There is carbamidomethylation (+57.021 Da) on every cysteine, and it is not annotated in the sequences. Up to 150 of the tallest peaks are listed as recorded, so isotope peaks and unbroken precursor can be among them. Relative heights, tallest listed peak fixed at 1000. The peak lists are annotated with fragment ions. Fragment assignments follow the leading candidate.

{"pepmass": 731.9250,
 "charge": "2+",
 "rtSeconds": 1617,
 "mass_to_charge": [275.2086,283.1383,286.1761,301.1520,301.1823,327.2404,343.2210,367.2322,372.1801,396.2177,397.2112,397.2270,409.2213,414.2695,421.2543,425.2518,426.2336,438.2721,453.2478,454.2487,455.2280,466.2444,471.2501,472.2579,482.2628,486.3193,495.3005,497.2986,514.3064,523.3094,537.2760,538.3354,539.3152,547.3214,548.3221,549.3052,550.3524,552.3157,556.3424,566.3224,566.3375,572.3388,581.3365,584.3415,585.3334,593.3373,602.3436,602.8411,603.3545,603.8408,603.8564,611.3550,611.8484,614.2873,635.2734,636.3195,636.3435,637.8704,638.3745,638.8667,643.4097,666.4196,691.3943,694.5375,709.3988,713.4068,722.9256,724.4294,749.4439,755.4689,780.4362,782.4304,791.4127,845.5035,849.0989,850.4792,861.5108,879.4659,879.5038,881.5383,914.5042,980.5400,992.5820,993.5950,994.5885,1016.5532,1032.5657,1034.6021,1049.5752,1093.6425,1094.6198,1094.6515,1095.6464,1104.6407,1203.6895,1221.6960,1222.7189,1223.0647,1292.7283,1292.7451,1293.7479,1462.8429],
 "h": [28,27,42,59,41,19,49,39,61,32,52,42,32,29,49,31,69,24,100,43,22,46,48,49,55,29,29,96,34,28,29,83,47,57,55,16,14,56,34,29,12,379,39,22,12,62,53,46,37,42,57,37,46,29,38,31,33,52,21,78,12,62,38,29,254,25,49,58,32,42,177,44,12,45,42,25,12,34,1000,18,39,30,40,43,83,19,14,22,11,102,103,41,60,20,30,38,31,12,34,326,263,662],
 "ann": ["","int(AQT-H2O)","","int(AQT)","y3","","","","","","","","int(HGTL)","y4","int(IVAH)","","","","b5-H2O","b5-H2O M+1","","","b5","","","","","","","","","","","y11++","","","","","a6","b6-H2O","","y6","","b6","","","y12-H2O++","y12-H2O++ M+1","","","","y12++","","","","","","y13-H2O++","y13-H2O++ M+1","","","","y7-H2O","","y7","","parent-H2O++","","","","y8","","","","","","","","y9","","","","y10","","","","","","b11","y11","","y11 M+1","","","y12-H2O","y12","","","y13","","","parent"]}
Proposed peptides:
- AVAQTIVAHGTLGPK, 0.99
Elemental formula: C65H111N19O19
Theoretical neutral mass: 1461.8304 Da
Precursor error: +3.5 ppm
Matched intensity: 53%
Cleavages seen: 10 of 14
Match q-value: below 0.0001
Protein: Aminotransferase domain protein (CCNA_02496, A0A0H3CAN4)
Position in protein: 352-366
Residues whose order the peaks leave open: A1-V2, G10-T11, G13-K15

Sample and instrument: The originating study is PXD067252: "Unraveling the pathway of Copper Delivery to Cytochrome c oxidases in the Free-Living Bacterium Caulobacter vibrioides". The sample was obtained from Caulobacter vibrioides NA1000. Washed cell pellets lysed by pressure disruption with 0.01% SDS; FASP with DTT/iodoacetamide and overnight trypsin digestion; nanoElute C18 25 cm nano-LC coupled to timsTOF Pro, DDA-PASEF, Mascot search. Conditions of this sample: strain: NA1000; material: whole cells. Digestion was done with trypsin. Mass spectrometer: timsTOF Pro.